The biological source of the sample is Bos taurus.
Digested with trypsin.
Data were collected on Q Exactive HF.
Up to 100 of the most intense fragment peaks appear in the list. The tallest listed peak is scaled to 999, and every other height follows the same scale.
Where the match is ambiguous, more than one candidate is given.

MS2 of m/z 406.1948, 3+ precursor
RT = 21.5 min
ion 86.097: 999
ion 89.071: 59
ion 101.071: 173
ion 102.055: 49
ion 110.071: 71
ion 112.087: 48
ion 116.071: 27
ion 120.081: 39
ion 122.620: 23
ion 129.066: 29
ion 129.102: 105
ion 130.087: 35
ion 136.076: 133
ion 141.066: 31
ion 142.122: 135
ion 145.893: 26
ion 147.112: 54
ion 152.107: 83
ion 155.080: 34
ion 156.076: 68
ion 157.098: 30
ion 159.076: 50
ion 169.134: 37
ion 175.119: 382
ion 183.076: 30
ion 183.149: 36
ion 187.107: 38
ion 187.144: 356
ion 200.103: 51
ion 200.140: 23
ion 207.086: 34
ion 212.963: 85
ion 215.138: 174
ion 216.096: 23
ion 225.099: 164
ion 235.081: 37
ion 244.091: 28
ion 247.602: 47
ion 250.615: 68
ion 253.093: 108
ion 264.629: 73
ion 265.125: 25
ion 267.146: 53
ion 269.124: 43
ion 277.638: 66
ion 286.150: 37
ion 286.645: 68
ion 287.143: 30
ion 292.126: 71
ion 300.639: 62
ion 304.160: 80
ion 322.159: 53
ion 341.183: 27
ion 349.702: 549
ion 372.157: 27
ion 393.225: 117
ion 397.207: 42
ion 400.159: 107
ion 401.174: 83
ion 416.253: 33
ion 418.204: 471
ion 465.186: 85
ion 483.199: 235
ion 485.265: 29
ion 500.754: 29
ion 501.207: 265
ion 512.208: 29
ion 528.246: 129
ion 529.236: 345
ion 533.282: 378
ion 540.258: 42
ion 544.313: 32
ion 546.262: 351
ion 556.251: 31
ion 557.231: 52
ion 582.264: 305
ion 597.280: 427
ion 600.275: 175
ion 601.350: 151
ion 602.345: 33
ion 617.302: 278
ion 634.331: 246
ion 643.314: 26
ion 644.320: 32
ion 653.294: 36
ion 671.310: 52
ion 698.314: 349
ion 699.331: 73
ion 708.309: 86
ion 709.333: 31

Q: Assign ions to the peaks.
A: y_1 +R (175.119), y_2 +E (304.160), y_3 +N (418.204), y_4 +Q (546.262), y_5 +A (617.302), b_2 +N(+0.98)H (253.093), b_3 +F (400.159), b_4 +T (501.207), b_5 +V (600.275), b_5^2 (300.639), b_6 +A (671.310), y_2-18 (286.150), y_3-17 (401.174), y_4-18 (528.246), y_4-17 (529.236), y_4-18^2 (264.629), y_4-17^2 (265.125), y_6-17 (699.331), b_2-18 (235.081), b_4-18 (483.199), b_5-18 (582.264), b_5-17^2 (292.126), b_6-18 (653.294), a_2 (225.099), a_6 (643.314), immonium Q (101.071), immonium E (102.055), immonium H (110.071), immonium R-17 (112.087), immonium F (120.081)

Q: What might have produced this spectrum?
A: N(+0.98)HFTVAQNER
Probability: 0.99
Other contenders: none close

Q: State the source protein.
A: Sulfotransferase (SULT1C2, A0ABI0NTS0), residues 346 to 355; it is shared, with other genes numbering 1.